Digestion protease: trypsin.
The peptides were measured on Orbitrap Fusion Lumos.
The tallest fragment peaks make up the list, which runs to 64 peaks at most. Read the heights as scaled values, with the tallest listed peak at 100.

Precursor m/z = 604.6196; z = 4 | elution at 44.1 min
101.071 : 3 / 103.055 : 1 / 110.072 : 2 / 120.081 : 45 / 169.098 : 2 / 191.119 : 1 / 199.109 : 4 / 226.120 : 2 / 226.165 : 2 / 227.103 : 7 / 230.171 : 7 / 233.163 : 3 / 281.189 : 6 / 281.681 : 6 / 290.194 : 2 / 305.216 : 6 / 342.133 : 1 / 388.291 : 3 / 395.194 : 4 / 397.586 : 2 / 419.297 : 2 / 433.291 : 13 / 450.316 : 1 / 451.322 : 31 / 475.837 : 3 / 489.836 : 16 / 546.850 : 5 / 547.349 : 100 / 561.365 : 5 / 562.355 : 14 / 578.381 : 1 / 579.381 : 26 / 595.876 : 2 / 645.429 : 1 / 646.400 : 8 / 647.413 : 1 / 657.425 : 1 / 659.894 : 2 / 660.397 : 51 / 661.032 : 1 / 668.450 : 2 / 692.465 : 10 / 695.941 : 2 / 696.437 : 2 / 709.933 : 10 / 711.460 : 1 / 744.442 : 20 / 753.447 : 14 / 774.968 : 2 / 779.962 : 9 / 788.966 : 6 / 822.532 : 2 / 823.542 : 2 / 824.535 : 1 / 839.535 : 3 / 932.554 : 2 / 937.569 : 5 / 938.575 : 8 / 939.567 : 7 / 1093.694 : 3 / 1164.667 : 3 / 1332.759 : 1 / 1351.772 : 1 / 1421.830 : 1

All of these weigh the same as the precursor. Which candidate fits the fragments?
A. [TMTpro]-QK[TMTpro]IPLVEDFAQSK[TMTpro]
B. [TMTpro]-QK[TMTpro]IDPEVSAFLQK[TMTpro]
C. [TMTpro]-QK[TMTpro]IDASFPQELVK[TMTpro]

B, i.e. [TMTpro]-QK[TMTpro]IDPEVSAFLQK[TMTpro].

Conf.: 99%
Peak labels: 101.071: Q immonium, 120.081: F immonium, 199.109: internal PE-CO, 226.165: y1^2+, 227.103: internal PE, 281.681: y2-NH3^2+, 290.194: y2^2+, 305.216: whole tag, 342.133: internal DPE, 433.291: b2^2+, 451.322: y1, 489.836: b3^2+, 547.349: b4^2+, 562.355: y2-NH3, 579.381: y2, 595.876: b5^2+, 660.397: b6^2+, 692.465: y3, 709.933: b7^2+, 744.442: b8-H2O^2+, 753.447: b8^2+, 779.962: b9-H2O^2+, 788.966: b9^2+, 839.535: y4, 1093.694: b4